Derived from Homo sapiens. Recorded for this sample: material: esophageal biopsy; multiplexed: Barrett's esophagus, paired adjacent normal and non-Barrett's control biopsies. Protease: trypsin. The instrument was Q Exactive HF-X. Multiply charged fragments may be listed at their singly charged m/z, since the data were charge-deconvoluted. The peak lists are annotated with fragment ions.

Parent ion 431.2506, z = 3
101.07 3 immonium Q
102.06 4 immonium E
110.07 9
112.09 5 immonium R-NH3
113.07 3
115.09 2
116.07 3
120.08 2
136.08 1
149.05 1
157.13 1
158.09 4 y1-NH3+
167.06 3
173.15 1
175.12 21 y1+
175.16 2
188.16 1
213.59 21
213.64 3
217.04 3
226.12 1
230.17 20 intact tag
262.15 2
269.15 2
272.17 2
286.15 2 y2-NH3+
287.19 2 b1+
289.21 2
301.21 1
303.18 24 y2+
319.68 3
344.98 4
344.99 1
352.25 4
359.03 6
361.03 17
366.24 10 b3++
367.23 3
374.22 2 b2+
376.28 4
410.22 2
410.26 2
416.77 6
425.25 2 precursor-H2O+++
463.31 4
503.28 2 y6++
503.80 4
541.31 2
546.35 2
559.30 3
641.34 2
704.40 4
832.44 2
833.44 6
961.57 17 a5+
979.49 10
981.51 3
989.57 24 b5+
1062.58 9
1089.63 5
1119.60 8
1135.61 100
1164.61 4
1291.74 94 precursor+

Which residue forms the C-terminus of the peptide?
Arginine, i.e. R.

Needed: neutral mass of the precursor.
Mass (neutral) 1290.730 Da, computed as (m/z − 1.00728) × 3.

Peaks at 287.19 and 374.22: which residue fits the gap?
A gap of 87.03 fits serine (S), residue mass 87.03.

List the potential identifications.
[TMT6plex]-GSK[TMT6plex]EEQR
Confidence: good

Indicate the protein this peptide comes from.
Mitochondrial fission 1 protein (FIS1, Q9Y3D6), residues 65 to 71.

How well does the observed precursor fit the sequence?
The calculated m/z is 431.2505, so the error is +0.2 ppm.

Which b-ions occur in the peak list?
b1, b2, b3 and b5.